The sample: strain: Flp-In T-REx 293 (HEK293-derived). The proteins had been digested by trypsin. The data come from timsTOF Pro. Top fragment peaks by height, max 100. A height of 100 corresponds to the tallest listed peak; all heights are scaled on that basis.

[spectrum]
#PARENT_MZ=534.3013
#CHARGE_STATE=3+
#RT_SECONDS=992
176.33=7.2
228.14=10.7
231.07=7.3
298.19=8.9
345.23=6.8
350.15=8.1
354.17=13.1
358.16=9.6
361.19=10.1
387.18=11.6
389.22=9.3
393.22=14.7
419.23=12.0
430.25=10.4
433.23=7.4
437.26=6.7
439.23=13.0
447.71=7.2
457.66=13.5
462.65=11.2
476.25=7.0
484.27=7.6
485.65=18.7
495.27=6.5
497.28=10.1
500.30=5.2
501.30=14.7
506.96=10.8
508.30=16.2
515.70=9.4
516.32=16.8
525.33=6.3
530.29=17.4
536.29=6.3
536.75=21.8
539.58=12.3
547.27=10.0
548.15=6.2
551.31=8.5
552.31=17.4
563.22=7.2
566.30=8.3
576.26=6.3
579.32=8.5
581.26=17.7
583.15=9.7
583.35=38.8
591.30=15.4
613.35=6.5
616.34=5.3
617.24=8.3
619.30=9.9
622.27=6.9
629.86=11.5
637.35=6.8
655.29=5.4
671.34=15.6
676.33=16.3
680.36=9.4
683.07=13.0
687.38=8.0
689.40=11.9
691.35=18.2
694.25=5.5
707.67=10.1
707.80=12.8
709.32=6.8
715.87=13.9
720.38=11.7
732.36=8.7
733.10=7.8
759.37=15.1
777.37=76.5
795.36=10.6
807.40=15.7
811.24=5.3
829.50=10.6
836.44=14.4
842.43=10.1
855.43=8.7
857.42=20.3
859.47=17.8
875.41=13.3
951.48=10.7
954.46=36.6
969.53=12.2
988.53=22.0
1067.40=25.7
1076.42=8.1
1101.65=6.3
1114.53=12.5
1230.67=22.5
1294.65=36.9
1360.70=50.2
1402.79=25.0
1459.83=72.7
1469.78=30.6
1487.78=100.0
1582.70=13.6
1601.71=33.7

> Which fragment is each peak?
y7^2 430.25, y8 +E 988.53, y9^2 +L 551.31, y10 +E 1230.67, y11^2 +E 680.36, y12 +K 1487.78, b5 613.35, b7 +ED 857.42, b11^2 671.34, y4-NH3 500.30, y12-H2O 1469.78

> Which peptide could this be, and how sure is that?
1) IKEELEDLNKEIK: 98%

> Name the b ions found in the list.
b5, b7 and b11.

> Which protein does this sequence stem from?
Syntaxin-2 (STX2, P32856, Homo sapiens), residues 70 to 82.